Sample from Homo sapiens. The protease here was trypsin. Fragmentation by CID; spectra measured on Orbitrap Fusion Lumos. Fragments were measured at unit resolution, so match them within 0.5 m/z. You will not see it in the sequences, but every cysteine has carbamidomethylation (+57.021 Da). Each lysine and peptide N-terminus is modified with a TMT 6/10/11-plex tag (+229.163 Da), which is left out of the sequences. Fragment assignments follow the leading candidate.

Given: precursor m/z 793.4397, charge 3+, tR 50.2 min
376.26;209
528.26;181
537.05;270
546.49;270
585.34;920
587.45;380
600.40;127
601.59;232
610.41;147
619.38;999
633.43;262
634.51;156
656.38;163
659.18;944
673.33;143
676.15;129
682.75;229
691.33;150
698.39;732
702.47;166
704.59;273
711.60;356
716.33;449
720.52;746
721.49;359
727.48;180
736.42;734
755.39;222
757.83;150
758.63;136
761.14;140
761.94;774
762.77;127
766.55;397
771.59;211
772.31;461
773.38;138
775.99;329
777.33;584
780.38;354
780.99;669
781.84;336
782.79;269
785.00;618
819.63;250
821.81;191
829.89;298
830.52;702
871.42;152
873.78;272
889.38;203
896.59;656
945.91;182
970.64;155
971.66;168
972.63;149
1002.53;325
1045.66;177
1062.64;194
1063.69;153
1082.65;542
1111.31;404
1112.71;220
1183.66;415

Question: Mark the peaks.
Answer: b7²⁺ 659.18 | y5 720.52 | y14²⁺ 896.59 | b8²⁺ or b2 716.33 | b6-H2O 1183.66 | b1 587.45 | y5 13C 721.49 | b9²⁺ 780.38 | b10²⁺ 829.89 | b11²⁺ 873.78 | b5²⁺ 537.05 | y3 546.49 | y4 633.43 | y6 819.63 | b6²⁺ 601.59 | b9-H2O²⁺ 771.59 | y1 376.26 | y8 1062.64 | b13²⁺ 945.91 | y5-H2O 702.47 | y8 13C 1063.69

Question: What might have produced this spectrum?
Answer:
1. KEQVEEDNEVSSGLK (confidence 99%)

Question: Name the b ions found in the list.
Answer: b1, b5, b6, b7, b9, b10, b11 and b13.

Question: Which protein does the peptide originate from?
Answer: Golgin subfamily B member 1 (GOLGB1, Q14789), residues 946 to 960.